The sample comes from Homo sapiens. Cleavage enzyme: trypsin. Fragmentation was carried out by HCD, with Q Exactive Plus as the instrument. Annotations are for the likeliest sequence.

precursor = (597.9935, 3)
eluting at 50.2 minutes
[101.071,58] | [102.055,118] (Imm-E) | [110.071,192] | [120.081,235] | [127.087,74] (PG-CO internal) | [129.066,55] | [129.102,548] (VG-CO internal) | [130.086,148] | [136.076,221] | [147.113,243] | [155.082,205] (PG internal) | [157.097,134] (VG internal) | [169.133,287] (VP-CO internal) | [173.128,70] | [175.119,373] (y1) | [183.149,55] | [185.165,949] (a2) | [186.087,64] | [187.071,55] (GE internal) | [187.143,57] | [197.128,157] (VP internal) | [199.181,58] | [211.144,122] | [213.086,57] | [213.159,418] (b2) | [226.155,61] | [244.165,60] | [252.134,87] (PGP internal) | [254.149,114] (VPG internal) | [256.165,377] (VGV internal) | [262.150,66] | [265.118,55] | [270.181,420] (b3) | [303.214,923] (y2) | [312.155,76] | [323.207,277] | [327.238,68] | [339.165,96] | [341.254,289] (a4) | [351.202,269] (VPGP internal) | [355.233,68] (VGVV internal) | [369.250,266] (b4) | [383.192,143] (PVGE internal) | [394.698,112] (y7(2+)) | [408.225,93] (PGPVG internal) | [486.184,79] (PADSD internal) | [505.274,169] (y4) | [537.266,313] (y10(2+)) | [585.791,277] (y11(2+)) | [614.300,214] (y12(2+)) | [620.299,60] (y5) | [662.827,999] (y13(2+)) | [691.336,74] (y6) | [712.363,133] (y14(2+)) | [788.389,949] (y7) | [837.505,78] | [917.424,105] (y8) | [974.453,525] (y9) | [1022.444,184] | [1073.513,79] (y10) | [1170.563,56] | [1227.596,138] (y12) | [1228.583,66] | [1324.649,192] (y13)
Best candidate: LVGVVPGPVGEPADSDKR
Assignment confidence: near certain, 99%
Elemental formula: C78H130N22O26; Calculated monoisotopic mass: 1790.9527 Da; Intensity explained: 80%; From protein: Probable cysteine--tRNA ligase, mitochondrial (CARS2, Q9HA77); Organism: Homo sapiens; Measured neutral mass: 1790.959 Da; Order not fixed by the main ion series: L1-V2, S15-D16